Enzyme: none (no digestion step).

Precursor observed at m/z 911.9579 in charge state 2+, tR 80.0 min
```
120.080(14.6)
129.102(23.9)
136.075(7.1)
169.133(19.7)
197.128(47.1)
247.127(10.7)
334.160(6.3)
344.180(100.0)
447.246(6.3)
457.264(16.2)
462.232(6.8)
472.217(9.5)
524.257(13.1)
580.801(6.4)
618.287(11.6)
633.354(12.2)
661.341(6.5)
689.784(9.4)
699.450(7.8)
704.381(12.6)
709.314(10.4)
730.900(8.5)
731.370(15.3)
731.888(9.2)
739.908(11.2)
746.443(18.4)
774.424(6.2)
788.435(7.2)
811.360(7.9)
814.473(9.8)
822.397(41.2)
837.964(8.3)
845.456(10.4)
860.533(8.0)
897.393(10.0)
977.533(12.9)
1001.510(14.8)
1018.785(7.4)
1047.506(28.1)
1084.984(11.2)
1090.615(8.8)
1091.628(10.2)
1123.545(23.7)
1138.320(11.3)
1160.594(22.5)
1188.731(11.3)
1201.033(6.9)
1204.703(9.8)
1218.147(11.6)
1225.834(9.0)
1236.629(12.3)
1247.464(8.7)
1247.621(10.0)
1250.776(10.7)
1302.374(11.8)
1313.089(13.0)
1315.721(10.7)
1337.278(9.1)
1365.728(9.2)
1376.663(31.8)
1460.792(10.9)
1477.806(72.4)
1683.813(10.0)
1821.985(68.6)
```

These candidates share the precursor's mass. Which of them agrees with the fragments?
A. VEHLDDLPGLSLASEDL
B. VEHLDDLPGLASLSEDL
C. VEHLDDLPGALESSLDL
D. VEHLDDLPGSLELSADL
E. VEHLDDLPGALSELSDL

It's E: VEHLDDLPGALSELSDL. A count of matched b and y ions gives 4 for A, 7 for B, 10 for C, 4 for D and 12 for E.

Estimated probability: 0.99
Peaks accounted for: 247.127 is y2 +DL, 334.160 is y3 +S, 447.246 is y4 +L, 1001.510 is y10, 709.314 is b6, 822.397 is b7 +L, 1047.506 is b10 +PGA, 524.257 is b10++, 1160.594 is b11 +L, 580.801 is b11++, 1247.621 is b12 +S, 1376.663 is b13 +E
Probable second peptide in the scan: APSSFQLLYDLKLPVE (2+, m/z 910.50): 344.180 is y3, 457.264 is y4, 618.287 is b6, 731.370 is b7